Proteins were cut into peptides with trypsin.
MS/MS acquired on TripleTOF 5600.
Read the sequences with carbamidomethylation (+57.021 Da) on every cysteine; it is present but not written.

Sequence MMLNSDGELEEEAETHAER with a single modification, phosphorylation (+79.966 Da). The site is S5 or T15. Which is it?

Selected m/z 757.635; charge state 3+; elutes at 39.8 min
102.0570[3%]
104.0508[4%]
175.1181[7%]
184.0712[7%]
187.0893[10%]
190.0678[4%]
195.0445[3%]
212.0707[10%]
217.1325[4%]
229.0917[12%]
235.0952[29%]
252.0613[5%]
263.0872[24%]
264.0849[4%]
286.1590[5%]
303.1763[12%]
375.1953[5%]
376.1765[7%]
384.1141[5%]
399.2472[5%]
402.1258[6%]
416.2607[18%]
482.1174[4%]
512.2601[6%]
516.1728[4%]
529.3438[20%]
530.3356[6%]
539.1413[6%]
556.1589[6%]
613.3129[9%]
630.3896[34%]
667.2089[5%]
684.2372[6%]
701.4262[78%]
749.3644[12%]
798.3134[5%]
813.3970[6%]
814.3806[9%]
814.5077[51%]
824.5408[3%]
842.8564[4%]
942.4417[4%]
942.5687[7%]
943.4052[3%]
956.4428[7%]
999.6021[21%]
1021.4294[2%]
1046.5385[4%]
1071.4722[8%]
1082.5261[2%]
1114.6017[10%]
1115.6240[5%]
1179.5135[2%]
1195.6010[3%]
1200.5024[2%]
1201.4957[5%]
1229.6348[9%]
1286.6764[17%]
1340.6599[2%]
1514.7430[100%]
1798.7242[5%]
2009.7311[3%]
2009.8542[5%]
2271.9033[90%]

y5 at 613.3129, y7 at 813.3970 and y9 at 1071.4722 can be explained by S5 but not by T15. S5 carries the modification: MMLNS[Phospho]DGELEEEAETHAER.

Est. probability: 0.99
Peaks accounted for:
y1: 175.1181
y3: 375.1953
y4: 512.2601
y5: 613.3129
y7: 813.3970
y8: 942.4417
y9: 1071.4722
y10: 1200.5024
b2: 263.0872
b3: 376.1765
y18-98^2+: 1021.4294
b16-98: 1798.7242
a2: 235.0952
Imm-M: 104.0508
Likely co-fragmented peptide: NNGDDGQIATLLQR [z=2] - b2 229.0917, y2 303.1763, y3 416.2607, b5 516.1728, y4 529.3438, y9 999.6021, y12 1286.6764